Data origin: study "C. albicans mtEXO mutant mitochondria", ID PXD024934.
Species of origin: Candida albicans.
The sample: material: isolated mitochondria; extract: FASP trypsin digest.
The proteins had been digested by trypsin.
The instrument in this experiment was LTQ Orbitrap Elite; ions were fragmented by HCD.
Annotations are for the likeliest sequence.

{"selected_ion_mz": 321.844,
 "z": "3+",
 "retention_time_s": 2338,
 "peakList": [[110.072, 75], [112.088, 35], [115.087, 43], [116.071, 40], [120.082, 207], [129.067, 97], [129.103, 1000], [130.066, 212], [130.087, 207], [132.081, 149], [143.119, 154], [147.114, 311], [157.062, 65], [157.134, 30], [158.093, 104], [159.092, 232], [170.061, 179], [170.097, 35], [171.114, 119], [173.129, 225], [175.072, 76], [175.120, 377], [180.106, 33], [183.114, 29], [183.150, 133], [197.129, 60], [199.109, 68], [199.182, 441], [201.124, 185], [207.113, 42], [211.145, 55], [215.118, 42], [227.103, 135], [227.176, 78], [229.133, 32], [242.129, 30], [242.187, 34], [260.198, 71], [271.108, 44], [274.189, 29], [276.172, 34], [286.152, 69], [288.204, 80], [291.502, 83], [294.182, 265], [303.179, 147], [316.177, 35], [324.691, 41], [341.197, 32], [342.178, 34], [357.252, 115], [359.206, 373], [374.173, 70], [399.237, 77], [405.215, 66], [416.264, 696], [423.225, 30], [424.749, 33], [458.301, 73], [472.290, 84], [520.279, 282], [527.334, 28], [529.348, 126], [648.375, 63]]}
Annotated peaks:
- 147.11: y1
- 423.23: y3
- 520.28: y4
- 242.19: b2
- 129.10: y1-H2O
- 130.09: y1-NH3
- 130.07: y2-NH3(2+)
- 405.22: y3-H2O
- 120.08: Imm-F
Possible sequences:
#1 KLSDPFEK, moderate
#2 KLSDPEFK, very low
These differ by one swap of neighbours.
Observed mass: 962.510 Da